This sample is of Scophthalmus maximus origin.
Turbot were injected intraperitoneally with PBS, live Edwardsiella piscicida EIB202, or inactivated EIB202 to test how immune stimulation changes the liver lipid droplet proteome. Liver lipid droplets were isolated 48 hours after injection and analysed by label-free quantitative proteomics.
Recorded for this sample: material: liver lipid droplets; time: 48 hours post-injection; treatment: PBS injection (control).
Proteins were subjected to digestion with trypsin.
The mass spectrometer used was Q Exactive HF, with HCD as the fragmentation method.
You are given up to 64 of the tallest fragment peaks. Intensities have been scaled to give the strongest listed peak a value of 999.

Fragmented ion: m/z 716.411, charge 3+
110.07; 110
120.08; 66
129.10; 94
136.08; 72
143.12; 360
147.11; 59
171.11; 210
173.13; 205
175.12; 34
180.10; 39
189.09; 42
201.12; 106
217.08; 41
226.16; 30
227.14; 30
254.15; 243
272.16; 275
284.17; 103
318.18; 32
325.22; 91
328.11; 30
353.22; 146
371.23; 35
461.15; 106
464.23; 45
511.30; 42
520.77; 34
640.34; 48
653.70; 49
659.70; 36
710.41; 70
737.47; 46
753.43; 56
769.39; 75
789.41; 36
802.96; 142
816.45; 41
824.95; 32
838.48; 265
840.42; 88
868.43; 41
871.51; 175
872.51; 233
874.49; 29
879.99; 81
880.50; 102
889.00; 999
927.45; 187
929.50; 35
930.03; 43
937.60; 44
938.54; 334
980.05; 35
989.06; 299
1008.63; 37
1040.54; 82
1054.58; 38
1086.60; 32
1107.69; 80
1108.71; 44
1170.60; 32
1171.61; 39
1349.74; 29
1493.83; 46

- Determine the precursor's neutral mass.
  2146.211 Da, i.e. (m/z − 1.00728) × 3.

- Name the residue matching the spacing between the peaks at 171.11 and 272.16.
  Taking the difference yields 101.05, in agreement with threonine (T), residue mass 101.05.

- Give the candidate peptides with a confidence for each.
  {"GLTVTAVRPLVLSAEENLHK": "99%"}

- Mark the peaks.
  imm. H	110.07
y1-H2O	129.10
a2	143.12
y1	147.11
b2	171.11
internal TV-CO	173.13
internal TV	201.12
b3-H2O	254.15
b3	272.16
y2	284.17
b4-H2O	353.22
b4	371.23
y8++	464.23
y4	511.30
y9++	520.77
y5	640.34
parent-H2O+++	710.41
y13++	753.43
y6	769.39
y14++	802.96
y15++	838.48
y7	840.42
y16-H2O++	879.99
y16-NH3++	880.50
y16++	889.00
y8	927.45
y17-NH3++	930.03
y17++	938.54
y18-H2O++	980.05
y18++	989.06
b10	1008.63
y9	1040.54
b11	1107.69
y12	1349.74

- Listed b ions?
  b2, b3, b4, b10 and b11.

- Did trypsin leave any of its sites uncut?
  Missed sites: 0.

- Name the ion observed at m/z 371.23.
  The peak at m/z 371.23 comes from b4, that is, the first 4 residues (GLTV), charge 1+.